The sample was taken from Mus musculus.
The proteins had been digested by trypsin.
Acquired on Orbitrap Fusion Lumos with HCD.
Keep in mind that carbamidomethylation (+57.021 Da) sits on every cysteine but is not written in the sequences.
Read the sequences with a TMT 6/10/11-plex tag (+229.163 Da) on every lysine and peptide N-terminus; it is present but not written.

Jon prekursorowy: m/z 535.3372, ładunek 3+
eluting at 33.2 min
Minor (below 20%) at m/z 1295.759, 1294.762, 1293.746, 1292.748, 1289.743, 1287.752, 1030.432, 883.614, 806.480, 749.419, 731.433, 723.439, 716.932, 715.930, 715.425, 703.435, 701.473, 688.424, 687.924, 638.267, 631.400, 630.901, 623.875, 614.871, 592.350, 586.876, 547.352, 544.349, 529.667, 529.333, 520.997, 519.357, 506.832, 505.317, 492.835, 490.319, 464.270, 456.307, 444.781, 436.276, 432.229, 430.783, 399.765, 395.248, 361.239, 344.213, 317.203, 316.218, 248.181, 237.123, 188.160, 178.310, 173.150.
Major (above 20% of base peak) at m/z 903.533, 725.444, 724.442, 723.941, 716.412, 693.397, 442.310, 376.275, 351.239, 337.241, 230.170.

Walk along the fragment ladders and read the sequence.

A neutral mass of 1602.990 Da follows from the precursor at m/z 535.3372 with charge 3+.

The y series is read from the C-terminus and starts from water plus a proton (19.018):
y1 376.275: +357.257 = K(+229.16)
y2 505.317: +129.042 = E
y3 592.350: +87.033 = S
y4 693.397: +101.047 = T
y5 806.480: +113.083 = L/I
y6 903.533: +97.053 = P
Beyond the last y ion, up to the whole peptide (MH+): 700.46 = a gap, perhaps K(+229.16) + N, after taking off the terminal +229.16

b series, N-terminal residue first, counted from a proton (1.007):
b1 344.213: +343.206 = N with the terminal +229.16
b2 701.473: +357.260 = K(+229.16)

The matched peptide is NKPITSEK, calculated mass 1602.991 Da. Telling L from I takes more than these masses.

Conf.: 99%
Ions assigned: 230.170 is intact tag | 316.218 is a1 | 344.213 is b1 | 351.239 is b2++ | 376.275 is y1 | 399.765 is b3++ | 456.307 is b4++ | 505.317 is y2 | 506.832 is b5++ | 529.333 is parent-H2O+++ | 529.667 is parent-NH3+++ | 592.350 is y3 | 614.871 is b7++ | 630.901 is y7++ | 631.400 is y7++ isotope | 693.397 is y4 | 701.473 is b2 | 806.480 is y5 | 903.533 is y6